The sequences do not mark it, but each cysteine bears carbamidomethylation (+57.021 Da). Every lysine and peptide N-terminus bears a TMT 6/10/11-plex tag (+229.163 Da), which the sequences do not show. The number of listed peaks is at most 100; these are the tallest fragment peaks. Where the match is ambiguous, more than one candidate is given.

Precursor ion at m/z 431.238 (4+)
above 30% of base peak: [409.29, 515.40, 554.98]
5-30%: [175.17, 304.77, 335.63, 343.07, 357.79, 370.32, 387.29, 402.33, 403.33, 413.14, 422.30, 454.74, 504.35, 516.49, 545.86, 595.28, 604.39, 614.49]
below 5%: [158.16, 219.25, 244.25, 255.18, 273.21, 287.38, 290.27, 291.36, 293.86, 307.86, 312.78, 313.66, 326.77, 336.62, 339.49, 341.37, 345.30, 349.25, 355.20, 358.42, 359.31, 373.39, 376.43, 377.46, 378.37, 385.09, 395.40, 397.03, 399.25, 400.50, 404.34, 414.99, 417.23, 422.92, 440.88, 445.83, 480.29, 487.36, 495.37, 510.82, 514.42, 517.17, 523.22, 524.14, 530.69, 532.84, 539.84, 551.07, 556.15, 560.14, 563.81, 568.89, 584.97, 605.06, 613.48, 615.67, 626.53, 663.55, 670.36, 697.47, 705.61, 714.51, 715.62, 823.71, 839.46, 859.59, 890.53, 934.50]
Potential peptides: no peptide assigned
Precursor neutral mass: 1720.923 Da

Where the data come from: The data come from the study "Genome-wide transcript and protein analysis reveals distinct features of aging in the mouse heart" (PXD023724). Material from Mus musculus was analysed. The sample: strain: Diversity Outbred; material: heart; mixed in run: 10 mice of ages 6, 12 and 18 months, both sexes. Protein digestion was performed with trypsin. Fragment spectra were generated by CID and measured on Orbitrap Fusion. MS2 resolution: low (0.5 m/z tolerance).